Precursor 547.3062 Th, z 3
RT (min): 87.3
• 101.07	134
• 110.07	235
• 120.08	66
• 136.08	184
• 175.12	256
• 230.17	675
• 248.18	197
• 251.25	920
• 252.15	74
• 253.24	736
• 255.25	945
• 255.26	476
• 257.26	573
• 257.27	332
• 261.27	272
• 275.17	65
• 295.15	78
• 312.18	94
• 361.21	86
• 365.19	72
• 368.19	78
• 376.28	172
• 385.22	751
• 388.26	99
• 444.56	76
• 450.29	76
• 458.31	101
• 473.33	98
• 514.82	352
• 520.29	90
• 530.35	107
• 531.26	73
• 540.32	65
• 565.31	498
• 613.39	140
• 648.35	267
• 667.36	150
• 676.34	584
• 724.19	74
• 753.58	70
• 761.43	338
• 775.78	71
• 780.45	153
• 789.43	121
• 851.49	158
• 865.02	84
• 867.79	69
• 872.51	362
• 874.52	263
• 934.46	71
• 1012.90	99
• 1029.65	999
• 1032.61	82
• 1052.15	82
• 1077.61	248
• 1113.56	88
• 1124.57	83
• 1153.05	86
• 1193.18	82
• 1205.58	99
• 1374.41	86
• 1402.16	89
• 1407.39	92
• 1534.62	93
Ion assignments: 101.07 [Imm-Q] | 110.07 [Imm-H] | 136.08 [Imm-Y] | 175.12 [y1] | 295.15 [y2-NH3] | 312.18 [y2] | 365.19 [internal NLH] | 368.19 [b3-NH3] | 385.22 [b3] | 531.26 [b4-NH3] | 648.35 [a5] | 667.36 [y5] | 676.34 [b5] | 761.43 [a6] | 780.45 [y6] | 789.43 [b6] | 851.49 [y7]
Best candidate: RLDYQIALQNLHR, 99%
Modified residues: none
Formula: C72H118N24O20
Calculated mass: 1638.8954 Da
Intensity explained: 26%
Backbone bonds with an ion: 7 of 12
Taxon: Cyprinodon variegatus
Observed mass: 1638.897 Da

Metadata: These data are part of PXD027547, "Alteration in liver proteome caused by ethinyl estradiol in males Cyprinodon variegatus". The sample derives from Cyprinodon variegatus. Recorded for this sample: run type: fraction series; material: liver; sex: male; TMT mix: 5 ethinyl estradiol 100 ng/L pools and 5 solvent control (DMSO) pools; time: 7 days exposure. The digest was prepared with trypsin. Acquired on LTQ Orbitrap Elite.